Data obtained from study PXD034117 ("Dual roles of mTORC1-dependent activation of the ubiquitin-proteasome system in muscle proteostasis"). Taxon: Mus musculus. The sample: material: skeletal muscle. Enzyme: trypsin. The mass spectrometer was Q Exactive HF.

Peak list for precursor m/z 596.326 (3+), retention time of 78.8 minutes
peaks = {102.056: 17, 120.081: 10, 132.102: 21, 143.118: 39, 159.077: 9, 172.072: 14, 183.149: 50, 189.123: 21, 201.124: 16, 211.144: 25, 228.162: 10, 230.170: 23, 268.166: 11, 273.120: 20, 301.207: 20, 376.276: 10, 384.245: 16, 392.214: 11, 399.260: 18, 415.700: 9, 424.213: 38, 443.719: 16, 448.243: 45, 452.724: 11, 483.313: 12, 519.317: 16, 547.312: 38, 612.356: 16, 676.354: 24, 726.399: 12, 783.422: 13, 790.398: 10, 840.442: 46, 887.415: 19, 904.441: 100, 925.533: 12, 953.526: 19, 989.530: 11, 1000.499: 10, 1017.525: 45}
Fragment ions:
- imm(E), 102.056
- y1, 132.102
- internal TG, 159.077
- internal NG, 172.072
- internal PL-CO, 183.149
- y2, 189.123
- internal VT, 201.124
- internal PL, 211.144
- intact tag, 230.170
- internal PLG, 268.166
- internal TGN, 273.120
- b1, 301.207
- b2-CH4SO, 384.245
- y4, 399.260
- b2, 448.243
- b3-CH4SO, 483.313
- a3, 519.317
- b3, 547.312
- b4-CH4SO, 612.356
- b4, 676.354
- b5-CH4SO, 726.399
- b6-CH4SO, 783.422
- b5, 790.398
- b7-CH4SO, 840.442
- b7-NH3, 887.415
- b7, 904.441
- b8-CH4SO, 953.526
- a8, 989.530
- b8-NH3, 1000.499
- b8, 1017.525
Top hit: (tmt)-AM(ox)VENGGLVTGNPLGI
How sure: very high, 99%
PTMs: a TMT 6/10/11-plex tag on the N-terminus and oxidation on M2
Monoisotopic mass: 1785.9498 Da
Cleavages seen: 10 of 15
Observed mass: 1785.956 Da
Order taken from the database: V9-N12, P13-L14